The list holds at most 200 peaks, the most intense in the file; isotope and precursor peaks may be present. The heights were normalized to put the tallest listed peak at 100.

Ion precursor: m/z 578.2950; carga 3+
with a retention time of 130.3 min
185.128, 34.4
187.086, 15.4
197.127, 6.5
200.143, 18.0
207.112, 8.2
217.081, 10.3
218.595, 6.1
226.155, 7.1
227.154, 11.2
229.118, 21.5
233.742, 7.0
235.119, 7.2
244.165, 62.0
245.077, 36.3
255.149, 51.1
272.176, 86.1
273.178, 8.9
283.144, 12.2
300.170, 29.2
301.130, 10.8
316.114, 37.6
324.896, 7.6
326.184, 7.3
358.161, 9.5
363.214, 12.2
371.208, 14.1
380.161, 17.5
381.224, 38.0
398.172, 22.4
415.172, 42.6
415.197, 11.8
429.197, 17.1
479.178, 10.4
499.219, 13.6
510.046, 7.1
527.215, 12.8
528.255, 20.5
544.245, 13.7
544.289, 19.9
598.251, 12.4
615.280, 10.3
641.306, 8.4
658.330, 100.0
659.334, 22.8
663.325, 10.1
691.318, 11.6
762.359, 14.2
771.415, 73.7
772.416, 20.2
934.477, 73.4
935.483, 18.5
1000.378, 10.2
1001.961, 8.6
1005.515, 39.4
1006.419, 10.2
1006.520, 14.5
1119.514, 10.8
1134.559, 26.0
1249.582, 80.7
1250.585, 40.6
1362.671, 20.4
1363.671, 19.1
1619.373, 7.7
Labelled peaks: 658.330 is y5, 272.176 is IW-CO internal, 1249.582 is y10, 771.415 is y6, 934.477 is y7, 244.165 is y2, 415.172 is NYH internal, 1250.585 is y10 iso1, 1005.515 is y8, 381.224 is y3, 316.114 is DEA internal, 245.077 is DE internal, 185.128 is b2, 300.170 is IW internal, 1134.559 is y9, 659.334 is y5 iso1, 229.118 is LD internal, 528.255 is INYH internal, 1362.671 is y11, 772.416 is y6 iso1, 544.289 is y4, 1363.671 is y11 iso1, 935.483 is y7 iso1, 429.197 is LDEA internal, 1006.520 is y8 iso1, 371.208 is b3, 363.214 is y3-H2O, 415.197 is WLD internal, 301.130 is YH internal, 479.178 is DEAY internal, 217.081 is DE-CO internal, 358.161 is LDE internal, 273.178 is IW-CO internal iso1, 641.306 is y5-NH3, 235.119 is HP internal, 226.155 is y2-H2O
ID: AIWLDEAYINYHPK
ID confidence: 0.99
Mods: none | Chemical formula: C83H117N19O22 | Precursor mass error: +0.6 ppm | Matched intensity: 76% | Bonds covered: 11 of 13 | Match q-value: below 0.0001 | Neutral mass: 1731.863 Da | Order taken from the database: A1-I2, P13-K14

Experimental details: The sample comes from Chlorobaculum tepidum TLS. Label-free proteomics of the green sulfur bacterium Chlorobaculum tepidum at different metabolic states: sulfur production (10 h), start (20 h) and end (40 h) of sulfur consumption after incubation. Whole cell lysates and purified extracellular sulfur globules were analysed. Peptides were generated by digestion with trypsin. Fragmentation was carried out by HCD.